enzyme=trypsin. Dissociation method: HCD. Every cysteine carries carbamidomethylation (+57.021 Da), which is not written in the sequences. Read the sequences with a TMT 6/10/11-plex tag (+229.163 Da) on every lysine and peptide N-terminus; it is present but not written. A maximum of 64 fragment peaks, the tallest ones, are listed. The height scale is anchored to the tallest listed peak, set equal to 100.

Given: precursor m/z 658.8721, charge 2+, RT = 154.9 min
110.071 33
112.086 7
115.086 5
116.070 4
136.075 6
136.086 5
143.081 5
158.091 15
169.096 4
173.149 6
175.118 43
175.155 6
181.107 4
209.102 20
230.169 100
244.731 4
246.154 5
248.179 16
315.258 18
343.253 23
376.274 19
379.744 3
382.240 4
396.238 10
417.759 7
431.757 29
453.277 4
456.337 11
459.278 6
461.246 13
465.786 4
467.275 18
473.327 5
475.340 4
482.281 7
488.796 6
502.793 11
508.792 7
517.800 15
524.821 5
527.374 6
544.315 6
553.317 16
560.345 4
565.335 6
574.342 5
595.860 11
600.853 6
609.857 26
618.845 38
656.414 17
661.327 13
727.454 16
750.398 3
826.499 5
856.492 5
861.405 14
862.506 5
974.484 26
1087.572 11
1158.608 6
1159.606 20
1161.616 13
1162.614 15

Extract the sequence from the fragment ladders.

The precursor has m/z 658.8721 and charge 2+, which gives a neutral mass of 1315.730 Da.

y series, C-terminal residue first, counted from water plus a proton (19.018):
y1 175.118: +156.100 = R
y2 246.154: +71.036 = A
y4 461.246: +215.092 = a mass that would fit N + T, or Q + S
y6 661.327: +200.081 = a mass that would fit A + E
y8 861.405: +200.078 = a mass that would fit A + E
y9 974.484: +113.079 = L/I
Last y ion to whole peptide (MH+): 342.25 = L/I with the terminal +229.16

b fragments, read from the N-terminus, starting with one proton (1.007):
b1 343.253: +342.246 = L/I with the terminal +229.16
b2 456.337: +113.084 = L/I
b3 527.374: +71.037 = A
b4 656.414: +129.040 = E
b5 727.454: +71.040 = A
b6 856.492: +129.038 = E

These singly charged ions give only part of the sequence: LLAEAE{215.092}AR. L = Leu or Ile.

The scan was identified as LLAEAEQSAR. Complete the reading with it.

QS accounts for the 215.092 gap (calc. 215.091).
Calculated mass 1315.730 Da; observed 1315.730 Da.

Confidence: 99%
Peak assignments: [(175.118, "y1"), (246.154, "y2"), (461.246, "y4"), (661.327, "y6"), (861.405, "y8"), (974.484, "y9"), (343.253, "b1"), (456.337, "b2"), (527.374, "b3"), (656.414, "b4"), (727.454, "b5"), (856.492, "b6"), (158.091, "y1-NH3"), (315.258, "a1"), (112.086, "Imm-R-NH3"), (230.169, "intact tag")]